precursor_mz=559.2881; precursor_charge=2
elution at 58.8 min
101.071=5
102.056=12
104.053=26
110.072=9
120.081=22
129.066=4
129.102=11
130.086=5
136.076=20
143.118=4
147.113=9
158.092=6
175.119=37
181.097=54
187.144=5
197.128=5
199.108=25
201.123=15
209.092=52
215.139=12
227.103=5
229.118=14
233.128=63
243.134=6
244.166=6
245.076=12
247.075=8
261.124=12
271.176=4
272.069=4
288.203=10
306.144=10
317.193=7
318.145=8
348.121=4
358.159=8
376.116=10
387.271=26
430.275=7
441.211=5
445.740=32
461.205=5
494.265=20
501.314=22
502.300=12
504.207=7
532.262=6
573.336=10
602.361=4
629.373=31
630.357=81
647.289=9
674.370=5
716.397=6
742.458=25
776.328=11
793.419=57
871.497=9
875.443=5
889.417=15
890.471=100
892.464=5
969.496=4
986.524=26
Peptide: MN[Deamidated]EIQAIAAR
Chance of being right: 99%
Elemental formula: C46H80N14O16S
Monoisotopic mass: 1116.5597 Da
Intensity explained: 23%
Bond coverage: 8 of 9
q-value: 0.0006
Protein: Laminin subunit beta-3 (LAMB3, Q13751)
Position in protein: 932-941
Measured neutral mass: 1116.562 Da
Residues the ladder does not order: none
Annotation:
| m/z | ion |
|---|---|
| 175.119 | y1 |
| 317.193 | y3 |
| 430.275 | y4 |
| 501.314 | y5 |
| 629.373 | y6 |
| 742.458 | y7 |
| 871.497 | y8 |
| 986.524 | y9 |
| 247.075 | b2 |
| 376.116 | b3 |
| 158.092 | y1-NH3 |
| 969.496 | y9-NH3 |
| 348.121 | a3 |
| 358.159 | internal-N[Deamidated]EI |
| 101.071 | imm Q |
| 102.056 | imm E |
| 104.053 | imm M |
Probably co-isolated: EPPYGADVLR (2+), giving b2 227.103, y2 288.203, y3 387.271, y4 502.300, y5 573.336, y6 630.357, y7 793.419, y8 890.471

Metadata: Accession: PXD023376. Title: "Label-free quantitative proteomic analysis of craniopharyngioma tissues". Biological source: Homo sapiens. Frozen tumor tissue digested with trypsin; label-free nanoLC-MS/MS on Ultimate 3000 RSLC with EASY-Spray C18 50 cm column coupled to Q Exactive Plus, data-dependent top-15 HCD acquisition. Sample details: material: tumor tissue; clinical group: adamantinomatous craniopharyngioma. The protease used was trypsin. Which instrument and fragmentation? Q Exactive Plus and HCD.